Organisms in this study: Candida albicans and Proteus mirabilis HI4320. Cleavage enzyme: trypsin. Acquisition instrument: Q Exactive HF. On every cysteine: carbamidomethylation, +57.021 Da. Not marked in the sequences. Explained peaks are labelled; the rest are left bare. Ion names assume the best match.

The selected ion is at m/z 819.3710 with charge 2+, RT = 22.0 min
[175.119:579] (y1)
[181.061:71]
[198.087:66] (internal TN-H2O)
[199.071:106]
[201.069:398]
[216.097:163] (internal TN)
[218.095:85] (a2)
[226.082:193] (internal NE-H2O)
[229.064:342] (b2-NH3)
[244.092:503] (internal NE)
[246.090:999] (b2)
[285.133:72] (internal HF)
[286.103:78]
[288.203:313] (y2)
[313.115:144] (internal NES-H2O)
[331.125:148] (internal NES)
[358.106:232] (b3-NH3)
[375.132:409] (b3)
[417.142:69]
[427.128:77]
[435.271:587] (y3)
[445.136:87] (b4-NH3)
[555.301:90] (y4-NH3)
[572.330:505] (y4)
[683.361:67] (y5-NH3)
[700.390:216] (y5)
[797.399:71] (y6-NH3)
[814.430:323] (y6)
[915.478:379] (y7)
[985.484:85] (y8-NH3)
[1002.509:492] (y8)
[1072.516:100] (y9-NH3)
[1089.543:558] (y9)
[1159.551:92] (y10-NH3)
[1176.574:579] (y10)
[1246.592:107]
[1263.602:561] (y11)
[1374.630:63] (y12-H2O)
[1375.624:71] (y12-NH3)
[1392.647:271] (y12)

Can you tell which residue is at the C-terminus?
Arginine, i.e. R.

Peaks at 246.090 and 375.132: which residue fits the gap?
gap=129.042; residue=glutamate (E); residue mass=129.043

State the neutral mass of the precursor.
1636.727 Da, where the mass equals 2 times (m/z − 1.00728).

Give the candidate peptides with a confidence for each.
MNESSSSTNQHFIR 0.99

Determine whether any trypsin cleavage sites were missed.
No missed cleavages.

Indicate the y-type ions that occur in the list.
y1, y2, y3, y4, y5, y6, y7, y8, y9, y10, y11 and y12.

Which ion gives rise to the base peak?
m/z 246.090 is assigned as b2, that is, the first 2 residues (MN), charge 1+.